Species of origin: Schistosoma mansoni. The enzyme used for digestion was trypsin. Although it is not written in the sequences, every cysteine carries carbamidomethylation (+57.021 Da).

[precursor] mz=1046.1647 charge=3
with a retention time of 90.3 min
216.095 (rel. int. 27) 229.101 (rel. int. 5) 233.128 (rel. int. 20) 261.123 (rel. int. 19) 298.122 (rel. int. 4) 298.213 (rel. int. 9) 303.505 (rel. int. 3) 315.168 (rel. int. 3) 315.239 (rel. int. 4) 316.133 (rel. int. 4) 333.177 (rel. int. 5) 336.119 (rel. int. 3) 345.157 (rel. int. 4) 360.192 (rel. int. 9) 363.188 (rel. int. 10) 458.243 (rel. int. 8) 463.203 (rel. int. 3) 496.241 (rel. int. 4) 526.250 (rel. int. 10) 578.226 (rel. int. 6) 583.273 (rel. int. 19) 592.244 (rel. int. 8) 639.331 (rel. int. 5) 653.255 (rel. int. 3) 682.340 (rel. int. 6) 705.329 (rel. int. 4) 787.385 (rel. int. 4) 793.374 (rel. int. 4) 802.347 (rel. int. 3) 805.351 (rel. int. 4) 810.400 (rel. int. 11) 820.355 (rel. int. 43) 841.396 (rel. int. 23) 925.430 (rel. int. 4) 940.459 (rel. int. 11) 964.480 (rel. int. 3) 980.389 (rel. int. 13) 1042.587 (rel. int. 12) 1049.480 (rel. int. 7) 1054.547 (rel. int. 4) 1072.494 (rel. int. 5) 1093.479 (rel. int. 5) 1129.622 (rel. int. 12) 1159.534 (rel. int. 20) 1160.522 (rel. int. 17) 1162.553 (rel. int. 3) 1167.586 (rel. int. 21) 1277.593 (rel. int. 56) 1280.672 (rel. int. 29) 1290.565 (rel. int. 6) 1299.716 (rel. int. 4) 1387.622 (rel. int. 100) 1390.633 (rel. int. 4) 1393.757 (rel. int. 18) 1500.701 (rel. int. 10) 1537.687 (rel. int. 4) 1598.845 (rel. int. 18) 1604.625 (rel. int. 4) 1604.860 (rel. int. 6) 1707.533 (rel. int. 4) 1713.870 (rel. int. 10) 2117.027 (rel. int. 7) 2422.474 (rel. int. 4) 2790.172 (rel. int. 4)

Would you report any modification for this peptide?
Nope.

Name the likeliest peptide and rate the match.
* ALLCPTMFDLDPYVIPMSFDQVSYEGK 99%

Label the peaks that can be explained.
m/z 298.122: int PMS-H2O
m/z 298.213: b3
m/z 315.168: y3-H2O
m/z 316.133: int PMS
m/z 333.177: y3
m/z 360.192: int PYV
m/z 458.243: b4
m/z 463.203: int PMSF
m/z 496.241: y4
m/z 578.226: int PMSFD
m/z 583.273: y5
m/z 592.244: int PTMFD
m/z 682.340: y6
m/z 705.329: int PTMFDL
m/z 787.385: b7
m/z 793.374: y7-NH3
m/z 810.400: y7
m/z 925.430: y8
m/z 1049.480: b9
m/z 1072.494: y9
m/z 1159.534: y10
m/z 1277.593: b11
m/z 1290.565: y11
m/z 1387.622: y12
m/z 1500.701: y13

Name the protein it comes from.
Amidase (O02034), residues 321 to 347 (not unique: other genes encoding it, 1).